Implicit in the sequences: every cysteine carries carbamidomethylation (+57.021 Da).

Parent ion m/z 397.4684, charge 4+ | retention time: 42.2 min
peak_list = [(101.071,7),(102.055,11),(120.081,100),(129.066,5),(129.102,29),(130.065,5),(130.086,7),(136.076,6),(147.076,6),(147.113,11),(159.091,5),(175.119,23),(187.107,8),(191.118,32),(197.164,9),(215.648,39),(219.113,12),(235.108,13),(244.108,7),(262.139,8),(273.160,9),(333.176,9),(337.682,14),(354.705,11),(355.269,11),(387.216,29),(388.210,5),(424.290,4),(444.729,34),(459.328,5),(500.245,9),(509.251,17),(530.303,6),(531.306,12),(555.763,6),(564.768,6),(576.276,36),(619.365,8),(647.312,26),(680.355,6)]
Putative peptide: KLISQEDVEDVRR (confident)
PTMs: none; Elemental formula: C66H115N21O24; Error: +1.3 ppm; Order not shown by the fragments: K1-I3, S4-Q5, V11-R12
Ion assignments: 101.07 (imm(Q)) | 102.06 (imm(E)) | 175.12 (y(1)) | 215.65 (y(3)^2) | 273.16 (y(4)^2) | 337.68 (y(5)^2) | 355.27 (b(3)) | 387.22 (y(6)^2) | 424.29 (b(4)-H2O) | 444.73 (y(7)^2) | 500.25 (y(8)-H2O^2) | 509.25 (y(8)^2) | 564.77 (y(9)-NH3^2)

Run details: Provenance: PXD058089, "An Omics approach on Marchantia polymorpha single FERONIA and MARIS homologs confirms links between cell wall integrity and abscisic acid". The sample is from Marchantia polymorpha. Recorded for this sample: run type: fraction series; material: thallus with rhizoids; pooled conditions: Tak-1, Tak-2, Mpfer-1, Mpmri-1; extract: strong cation exchange fractionation; fraction: SCX fraction 8. Proteins were cut into peptides with trypsin. Run on Q Exactive Plus, fragmented with HCD.